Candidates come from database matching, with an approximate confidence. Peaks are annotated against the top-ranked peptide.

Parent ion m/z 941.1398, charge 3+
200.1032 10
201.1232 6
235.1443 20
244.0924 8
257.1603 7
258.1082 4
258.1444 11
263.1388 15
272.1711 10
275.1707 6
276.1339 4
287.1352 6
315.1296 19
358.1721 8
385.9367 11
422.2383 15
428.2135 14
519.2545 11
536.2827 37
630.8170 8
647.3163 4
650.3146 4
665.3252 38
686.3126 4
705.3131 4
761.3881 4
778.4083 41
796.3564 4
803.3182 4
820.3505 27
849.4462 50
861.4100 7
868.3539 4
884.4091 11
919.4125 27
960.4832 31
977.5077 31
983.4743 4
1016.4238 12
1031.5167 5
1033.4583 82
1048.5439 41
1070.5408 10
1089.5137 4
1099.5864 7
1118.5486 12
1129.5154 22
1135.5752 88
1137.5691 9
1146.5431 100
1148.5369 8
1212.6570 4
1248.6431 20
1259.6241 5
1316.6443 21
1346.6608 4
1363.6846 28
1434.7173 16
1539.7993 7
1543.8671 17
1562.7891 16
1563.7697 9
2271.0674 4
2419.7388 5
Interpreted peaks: internal AQ (200.1032) | internal IS (201.1232) | a2 (235.1443) | internal NE (244.0924) | y2-H2O (257.1603) | internal AAD (258.1082) | y2-NH3 (258.1444) | b2 (263.1388) | y2 (275.1707) | internal FQ (276.1339) | internal SAQ (287.1352) | internal GAAD (315.1296) | internal SAQA (358.1721) | y3 (422.2383) | internal ALEN (428.2135) | y4-NH3 (519.2545) | y4 (536.2827) | y5-H2O (647.3163) | y5 (665.3252) | b6 (705.3131) | y6-NH3 (761.3881) | y6 (778.4083) | b7-NH3 (803.3182) | b7 (820.3505) | y7 (849.4462) | b8 (919.4125) | y8-NH3 (960.4832) | y8 (977.5077) | b9-NH3 (1016.4238) | y9-NH3 (1031.5167) | b9 (1033.4583) | y9 (1048.5439) | y10-NH3 (1118.5486) | b10-NH3 (1129.5154) | y10 (1135.5752) | b10 (1146.5431) | y11 (1248.6431) | b11 (1259.6241) | b12 (1316.6443) | y12-NH3 (1346.6608) | y12 (1363.6846) | y13 (1434.7173) | y15 (1562.7891)
Match: YVAQNEDVNLLGAADISAQALENFQK
Chance of being right: 0.99
Lower-ranked matches: nothing close
PTMs: none
Calculated monoisotopic mass: 2820.3930 Da
Matched intensity: 86%
Bond coverage: 20 of 25
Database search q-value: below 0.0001
Precursor neutral mass: 2820.398 Da

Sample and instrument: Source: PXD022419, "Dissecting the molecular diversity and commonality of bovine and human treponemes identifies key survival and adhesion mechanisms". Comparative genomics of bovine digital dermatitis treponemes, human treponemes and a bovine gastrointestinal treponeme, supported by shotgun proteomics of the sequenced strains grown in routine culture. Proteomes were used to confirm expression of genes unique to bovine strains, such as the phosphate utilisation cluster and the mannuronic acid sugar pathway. Proteins were subjected to digestion with trypsin. What were the spectra measured on? Q Exactive.